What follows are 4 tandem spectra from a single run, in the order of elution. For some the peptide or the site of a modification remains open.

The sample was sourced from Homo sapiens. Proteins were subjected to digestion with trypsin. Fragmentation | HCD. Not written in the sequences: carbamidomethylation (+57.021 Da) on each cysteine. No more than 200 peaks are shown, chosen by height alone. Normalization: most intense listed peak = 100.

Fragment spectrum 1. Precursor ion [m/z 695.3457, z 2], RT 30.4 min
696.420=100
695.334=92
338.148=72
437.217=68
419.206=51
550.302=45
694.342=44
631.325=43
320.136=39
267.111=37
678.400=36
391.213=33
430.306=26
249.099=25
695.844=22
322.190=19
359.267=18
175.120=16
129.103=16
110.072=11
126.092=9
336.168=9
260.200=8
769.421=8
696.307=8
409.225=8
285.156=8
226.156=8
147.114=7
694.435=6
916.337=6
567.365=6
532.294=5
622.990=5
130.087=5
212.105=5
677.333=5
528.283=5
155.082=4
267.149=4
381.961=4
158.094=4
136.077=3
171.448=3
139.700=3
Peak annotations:
* 175.12 = y1 +R
* 322.19 = y2 +F
* 437.22 = y3 +D
* 550.30 = y4 +L
* 678.40 = y5 +K
* 158.09 = y1-NH3
* 419.21 = y3-H2O
* 532.29 = y4-H2O
* 136.08 = imm. Y
Shortlist:
* RYNDYKLDFR [0.65]

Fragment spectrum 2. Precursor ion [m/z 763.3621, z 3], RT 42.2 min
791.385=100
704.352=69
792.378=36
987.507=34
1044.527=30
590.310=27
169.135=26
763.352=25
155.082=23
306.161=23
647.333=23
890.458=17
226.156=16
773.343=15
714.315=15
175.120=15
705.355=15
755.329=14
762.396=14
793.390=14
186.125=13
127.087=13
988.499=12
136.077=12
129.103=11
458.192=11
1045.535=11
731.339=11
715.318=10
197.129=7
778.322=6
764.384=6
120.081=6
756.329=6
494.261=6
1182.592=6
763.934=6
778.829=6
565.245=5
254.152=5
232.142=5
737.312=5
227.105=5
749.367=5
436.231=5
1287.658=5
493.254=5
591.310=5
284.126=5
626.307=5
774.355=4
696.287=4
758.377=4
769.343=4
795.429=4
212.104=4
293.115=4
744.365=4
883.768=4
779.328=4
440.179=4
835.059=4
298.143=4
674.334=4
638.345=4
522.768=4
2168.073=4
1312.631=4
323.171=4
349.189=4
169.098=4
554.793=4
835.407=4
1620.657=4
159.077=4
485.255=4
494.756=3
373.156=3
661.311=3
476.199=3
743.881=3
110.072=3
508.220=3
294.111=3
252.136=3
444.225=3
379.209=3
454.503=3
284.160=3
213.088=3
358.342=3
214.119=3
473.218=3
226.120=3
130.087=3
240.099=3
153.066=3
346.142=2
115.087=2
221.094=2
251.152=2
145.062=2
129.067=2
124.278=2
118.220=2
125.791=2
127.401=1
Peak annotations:
* 175.12 = y1 +R
* 232.14 = y2 +G
* 379.21 = y3 +F
* 436.23 = y4 +G
* 493.25 = y5 +G
* 590.31 = y6 +P
* 647.33 = y7 +G
* 704.35 = y8 +G
* 791.39 = y9 +S
* 890.46 = y10 +V
* 987.51 = y11 +P
* 494.26 = y11 2+
* 1044.53 = y12 +G
* 522.77 = y12 2+
* 1287.66 = y15 +SGV
* 758.38 = y17 2+ +PM
* 159.08 = b2 +TG
* 476.20 = b5 +SET
* 773.34 = b8 +PQ[Deamidated]A
* 485.26 = y11-H2O 2+
* 1182.59 = y14-H2O
* 749.37 = y17-H2O 2+
* 458.19 = b5-H2O
* 755.33 = b8-H2O
* 127.09 = int GP-CO
* 145.06 = int GS
* 155.08 = int GP
* 169.10 = int AP
* 169.14 = int PV-CO
* 197.13 = int PV
* 212.10 = int GGP
* 214.12 = int GVG
* 227.11 = int PQ[Deamidated]
* 254.15 = int VGP
* 284.16 = int PVS
* 298.14 = int PQ[Deamidated]A
* 373.16 = int PMSG
* 120.08 = imm. F
* 591.31 = y6 isotope
* 705.36 = y8 isotope
* 756.33 = b8-H2O isotope
* 1045.54 = y12 isotope
Shortlist:
* TGSETPQ[Deamidated]APMSGVGPVSGGPGGFGR [0.99]
Modifications: deamidation on Q7
Monoisotopic mass: 2287.0539 Da
Cleavages seen: 16 of 24
Protein: Paraspeckle component 1 (PSPC1, Q8WXF1)
Stretches of unproven order: T1-G2, S3-T5, P6-A8, P9-M10, S11-V13

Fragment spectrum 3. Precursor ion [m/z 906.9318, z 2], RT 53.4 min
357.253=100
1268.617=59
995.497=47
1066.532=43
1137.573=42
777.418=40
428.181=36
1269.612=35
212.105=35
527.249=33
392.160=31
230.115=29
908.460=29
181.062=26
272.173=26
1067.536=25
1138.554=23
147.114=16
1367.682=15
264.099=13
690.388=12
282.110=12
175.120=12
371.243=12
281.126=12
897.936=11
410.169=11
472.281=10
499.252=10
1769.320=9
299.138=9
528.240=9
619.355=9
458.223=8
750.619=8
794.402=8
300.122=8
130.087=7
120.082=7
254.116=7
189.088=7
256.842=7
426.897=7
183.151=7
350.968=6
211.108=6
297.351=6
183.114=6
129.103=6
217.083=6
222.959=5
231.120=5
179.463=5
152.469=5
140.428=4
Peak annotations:
* 147.11 = y1 +K
* 357.25 = y3 +PL
* 472.28 = y4 +D
* 619.36 = y5 +F
* 690.39 = y6 +A
* 777.42 = y7 +S
* 995.50 = y9 +SM
* 1066.53 = y10 +A
* 1137.57 = y11 +A
* 1268.62 = y12 +M
* 1367.68 = y13 +V
* 217.08 = b2 +Q[Deamidated]S
* 129.10 = y1-H2O
* 130.09 = y1-NH3
* 300.12 = b3-H2O
* 428.18 = b4-H2O
* 527.25 = b5-H2O
* 528.24 = b5-NH3
* 189.09 = a2
* 897.94 = prec-H2O 2+
* 212.11 = int TQ-H2O
* 230.12 = int TQ
* 231.12 = int VM
* 120.08 = imm. F
* 1067.54 = y10 isotope
* 1269.61 = y12 isotope
Shortlist:
* Q[Deamidated]STQVMAASMSAFDPLK [0.85]
* QSTQ[Deamidated]VMAASMSAFDPLK [0.15]
Positional isomers that this scan does not fully resolve.
Modifications: deamidation on Q1
Monoisotopic mass: 1811.8434 Da
Cleavages seen: 12 of 16
Protein: Protein TFG (TFG, Q92734)
Stretches of unproven order: Q1-S2, T3-Q4, S9-M10, P15-L16

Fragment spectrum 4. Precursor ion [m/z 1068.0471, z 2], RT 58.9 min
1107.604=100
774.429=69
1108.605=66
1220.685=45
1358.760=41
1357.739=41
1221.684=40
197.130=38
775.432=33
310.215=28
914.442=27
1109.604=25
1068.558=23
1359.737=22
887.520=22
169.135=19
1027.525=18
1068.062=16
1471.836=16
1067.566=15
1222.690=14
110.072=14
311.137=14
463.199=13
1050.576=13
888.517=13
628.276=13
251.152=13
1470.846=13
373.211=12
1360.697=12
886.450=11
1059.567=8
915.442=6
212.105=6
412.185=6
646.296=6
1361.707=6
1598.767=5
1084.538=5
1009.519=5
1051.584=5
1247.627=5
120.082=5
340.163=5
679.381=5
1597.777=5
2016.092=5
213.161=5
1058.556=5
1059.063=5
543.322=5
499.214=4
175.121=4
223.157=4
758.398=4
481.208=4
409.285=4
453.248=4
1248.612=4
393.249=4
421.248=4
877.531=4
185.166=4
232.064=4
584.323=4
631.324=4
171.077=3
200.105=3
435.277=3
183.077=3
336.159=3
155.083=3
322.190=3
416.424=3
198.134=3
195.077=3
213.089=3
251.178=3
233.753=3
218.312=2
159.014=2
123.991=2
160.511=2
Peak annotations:
* 175.12 = y1 +R
* 322.19 = y2 +F
* 435.28 = y3 +L
* 774.43 = y6 +PNQ
* 887.52 = y7 +L
* 1050.58 = y8 +Y
* 1107.60 = y9 +G
* 1220.69 = y10 +L
* 1357.74 = y11 +H
* 679.38 = y11 2+
* 1470.85 = y12 +L
* 914.44 = b8
* 1027.53 = b9 +L
* 1084.54 = b10 +G
* 1247.63 = b11 +Y
* 1360.70 = b12 +L
* 183.08 = b2-H2O
* 311.14 = b3-H2O
* 412.19 = b4-H2O
* 499.21 = b5-H2O
* 646.30 = b6-H2O
* 1009.52 = b9-H2O
* 886.45 = a8
* 1058.56 = prec-H2O 2+
* 1067.57 = prec 2+
* 200.11 = int AQ
* 212.11 = int PN
* 223.16 = int LH-CO
* 251.15 = int LH
* 336.16 = int TSF
* 340.16 = int PNQ
* 453.25 = int LPNQ
* 110.07 = imm. H
* 120.08 = imm. F
* 775.43 = y6 isotope
* 888.52 = y7 isotope
* 915.44 = b8 isotope
* 1051.58 = y8 isotope
* 1059.06 = prec-H2O 2+ isotope
* 1059.57 = prec-H2O 2+ 2nd isotope
* 1068.06 = prec 2+ isotope
* 1068.56 = prec 2+ 2nd isotope
* 1108.61 = y9 isotope
* 1109.60 = y9 2nd isotope
* 1221.68 = y10 isotope
* 1222.69 = y10 2nd isotope
* 1361.71 = b12 isotope
* 1471.84 = y12 isotope
Shortlist:
* EAQTSFLHLGYLPNQLFR isolated at M+1 [0.90]
Modifications: none
Monoisotopic mass: 2133.1007 Da
Cleavages seen: 10 of 17
Protein: ATP-dependent RNA helicase DDX1 (DDX1, Q92499)
Stretches of unproven order: E1-F6, P13-Q15